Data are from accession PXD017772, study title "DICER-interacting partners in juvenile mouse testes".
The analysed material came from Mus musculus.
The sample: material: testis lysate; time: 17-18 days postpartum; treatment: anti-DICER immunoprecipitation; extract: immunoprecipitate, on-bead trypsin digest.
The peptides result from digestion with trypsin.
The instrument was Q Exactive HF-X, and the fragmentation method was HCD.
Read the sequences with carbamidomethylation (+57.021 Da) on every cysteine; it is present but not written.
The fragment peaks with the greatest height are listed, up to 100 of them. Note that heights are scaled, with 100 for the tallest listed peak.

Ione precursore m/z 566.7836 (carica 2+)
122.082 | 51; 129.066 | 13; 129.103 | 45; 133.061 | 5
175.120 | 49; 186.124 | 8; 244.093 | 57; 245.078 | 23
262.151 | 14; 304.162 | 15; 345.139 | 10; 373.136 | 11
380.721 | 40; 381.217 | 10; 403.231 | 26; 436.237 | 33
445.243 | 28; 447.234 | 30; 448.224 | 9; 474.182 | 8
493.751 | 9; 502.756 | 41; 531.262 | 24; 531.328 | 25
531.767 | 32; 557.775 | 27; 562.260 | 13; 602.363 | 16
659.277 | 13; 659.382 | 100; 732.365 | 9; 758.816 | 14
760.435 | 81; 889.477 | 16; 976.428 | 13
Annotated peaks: b2 at 129.066, y1 at 175.120, b3 at 244.093, int(DE) at 245.078, y2 at 304.162, a4 at 345.139, b4 at 373.136, y7^2+ at 380.721, y3 at 403.231, y8-H2O^2+ at 436.237, y8^2+ at 445.243, b5 at 474.182, y9-H2O^2+ at 493.751, y9^2+ at 502.756, y10^2+ at 531.262, y4 at 531.328, parent-H2O^2+ at 557.775, y5 at 602.363, y6 at 659.382, y7 at 760.435, y8 at 889.477
Sequence: AGDETGAKVER
Reliability: 0.99
Close rivals: -
Molecular formula: C45H77N15O19
Precursor mass error: +0.6 ppm
Intensity explained: 71%
Measured neutral mass: 1131.553 Da
Cleavage: one end was not made by the enzyme
Order not fixed by the main ion series: none